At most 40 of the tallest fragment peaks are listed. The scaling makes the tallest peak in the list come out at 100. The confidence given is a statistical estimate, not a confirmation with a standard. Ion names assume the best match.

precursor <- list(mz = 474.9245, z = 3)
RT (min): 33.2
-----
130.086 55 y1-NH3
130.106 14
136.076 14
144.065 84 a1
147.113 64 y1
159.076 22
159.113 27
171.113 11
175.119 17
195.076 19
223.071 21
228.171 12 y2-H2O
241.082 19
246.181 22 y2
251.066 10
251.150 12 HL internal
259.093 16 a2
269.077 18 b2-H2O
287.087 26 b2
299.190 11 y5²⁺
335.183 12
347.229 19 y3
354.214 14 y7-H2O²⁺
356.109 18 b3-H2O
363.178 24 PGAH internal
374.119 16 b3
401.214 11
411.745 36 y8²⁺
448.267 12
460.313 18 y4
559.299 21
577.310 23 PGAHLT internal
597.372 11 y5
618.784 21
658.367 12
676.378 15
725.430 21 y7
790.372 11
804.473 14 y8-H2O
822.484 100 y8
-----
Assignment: [+42.0106]-EDSVKPGAHLTVK, secure
Mods: acetylation on the N-terminus
Theoretical neutral mass: 1421.7514 Da
Precursor error: +0.2 ppm
Measured neutral mass: 1421.752 Da
Order not fixed by the main ion series: E1-D2, V4-K5, G7-A8

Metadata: The sample analysed here came from Homo sapiens. The sample: clinical group: histologically normal; time: fetal; material: ovary; extract: SDS-PAGE gel protein fractionation; method: gel fractionation, LTQ Orbitrap Velos; fraction: 16. Peptides were generated by digestion with trypsin. The method of fragmentation was HCD.